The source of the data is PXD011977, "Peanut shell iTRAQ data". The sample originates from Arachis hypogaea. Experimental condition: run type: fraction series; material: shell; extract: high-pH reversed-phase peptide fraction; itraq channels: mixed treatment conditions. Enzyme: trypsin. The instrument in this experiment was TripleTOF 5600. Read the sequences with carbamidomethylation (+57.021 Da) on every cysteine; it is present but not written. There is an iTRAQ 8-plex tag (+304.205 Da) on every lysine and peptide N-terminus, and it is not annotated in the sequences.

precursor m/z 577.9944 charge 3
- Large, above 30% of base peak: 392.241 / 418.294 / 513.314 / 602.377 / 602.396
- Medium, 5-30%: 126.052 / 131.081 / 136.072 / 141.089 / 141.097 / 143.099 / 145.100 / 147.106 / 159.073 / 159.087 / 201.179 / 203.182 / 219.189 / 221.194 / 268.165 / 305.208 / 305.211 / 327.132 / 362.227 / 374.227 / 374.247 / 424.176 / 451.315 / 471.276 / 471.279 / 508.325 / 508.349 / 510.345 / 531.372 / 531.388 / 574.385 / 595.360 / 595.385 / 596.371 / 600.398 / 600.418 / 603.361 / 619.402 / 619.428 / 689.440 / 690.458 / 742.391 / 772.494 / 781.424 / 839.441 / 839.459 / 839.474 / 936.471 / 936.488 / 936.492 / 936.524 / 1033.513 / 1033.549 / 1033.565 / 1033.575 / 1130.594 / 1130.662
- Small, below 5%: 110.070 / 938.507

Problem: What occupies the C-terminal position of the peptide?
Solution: Arginine, R.

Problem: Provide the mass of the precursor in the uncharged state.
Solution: 1730.961 Da, where the mass equals 3 times (m/z − 1.00728).

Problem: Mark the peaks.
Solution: y(5) = 513.31 | y(7) +ND = 742.39 | y(8) +P = 839.44 | y(9) +P = 936.49 | y(10) +P = 1033.55 | y(11) +P = 1130.59 | b(1) +S = 392.24 | b(3) +PL = 602.38 | b(2)-H2O = 471.28 | a(3) = 574.39 | internal PVA = 268.17 | internal PND = 327.13 | cleaved tag = 305.21

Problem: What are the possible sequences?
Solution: SPLPPPPNDPVAAR (99%)

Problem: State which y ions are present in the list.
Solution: y5, y7, y8, y9, y10 and y11.

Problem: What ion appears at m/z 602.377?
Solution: It is b(3) at m/z 602.377: the first 3 residues (SPL), charge 1+.

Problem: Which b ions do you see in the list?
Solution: b1 and b3.

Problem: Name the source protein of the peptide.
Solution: NECAP PHear domain-containing protein (Ahy_A02g009145, A0A445EFZ2), residues 249 to 262; number of other genes with the same peptide: 1.